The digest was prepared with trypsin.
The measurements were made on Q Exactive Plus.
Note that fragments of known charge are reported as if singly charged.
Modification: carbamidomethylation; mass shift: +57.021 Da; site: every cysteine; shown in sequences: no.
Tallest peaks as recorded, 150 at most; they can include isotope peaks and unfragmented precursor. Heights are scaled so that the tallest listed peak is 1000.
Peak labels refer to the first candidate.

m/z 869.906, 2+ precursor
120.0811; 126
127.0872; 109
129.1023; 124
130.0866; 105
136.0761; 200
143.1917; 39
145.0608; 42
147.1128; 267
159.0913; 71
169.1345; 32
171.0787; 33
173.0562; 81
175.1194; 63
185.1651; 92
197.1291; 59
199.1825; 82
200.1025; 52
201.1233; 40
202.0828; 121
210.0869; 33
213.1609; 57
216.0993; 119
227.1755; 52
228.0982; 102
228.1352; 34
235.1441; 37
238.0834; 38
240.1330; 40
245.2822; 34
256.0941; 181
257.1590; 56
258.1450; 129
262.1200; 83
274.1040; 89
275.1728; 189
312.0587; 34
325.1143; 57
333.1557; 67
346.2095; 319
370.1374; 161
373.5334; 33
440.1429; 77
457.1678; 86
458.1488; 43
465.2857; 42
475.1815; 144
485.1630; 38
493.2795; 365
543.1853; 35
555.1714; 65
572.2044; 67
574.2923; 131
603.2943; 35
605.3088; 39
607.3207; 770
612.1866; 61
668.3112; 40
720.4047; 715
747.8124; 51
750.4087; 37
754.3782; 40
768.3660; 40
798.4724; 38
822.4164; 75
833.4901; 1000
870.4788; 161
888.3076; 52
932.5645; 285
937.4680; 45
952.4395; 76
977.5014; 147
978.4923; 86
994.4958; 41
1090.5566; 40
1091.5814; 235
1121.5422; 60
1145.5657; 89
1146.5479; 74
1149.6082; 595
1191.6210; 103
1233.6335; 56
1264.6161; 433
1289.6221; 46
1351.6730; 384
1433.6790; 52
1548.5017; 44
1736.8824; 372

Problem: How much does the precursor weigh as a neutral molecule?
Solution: Taking the proton mass 1.00728 off the m/z and then multiplying by 2 gives 1737.797 Da.

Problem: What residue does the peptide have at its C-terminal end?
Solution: It is lysine (K).

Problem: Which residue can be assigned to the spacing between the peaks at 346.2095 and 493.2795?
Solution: The difference is 147.0700, which corresponds to phenylalanine (F), residue mass 147.0684.

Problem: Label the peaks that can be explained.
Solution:
  120.0811 immonium F
  129.1023 y1-H2O+
  130.0866 y1-NH3+
  145.0608 a2+
  147.1128 y1+
  173.0562 b2+
  185.1651 int VI-CO
  199.1825 int IL-CO
  200.1025 int AQ
  202.0828 int NS
  213.1609 int VI
  216.0993 int TN
  227.1755 int IL
  228.1352 int LN
  256.0941 b3-H2O+
  257.1590 y2-H2O+
  258.1450 y2-NH3+
  262.1200 int NF
  274.1040 b3+
  275.1728 y2+
  333.1557 int NFA
  346.2095 y3+
  370.1374 b4-H2O+
  457.1678 b5-H2O+
  458.1488 b5-NH3+
  475.1815 b5+
  493.2795 y4+
  607.3207 y5+
  720.4047 y6+
  833.4901 y7+
  888.3076 b9-H2O+
  932.5645 y8+
  1149.6082 y10+
  1351.6730 y12+

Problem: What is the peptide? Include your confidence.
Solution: DGTNSDGCVILNFAQK (firm)

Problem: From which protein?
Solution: Phosphoenolpyruvate carboxykinase (ATP) (pckA, Q9HTZ7), residues 155 to 170.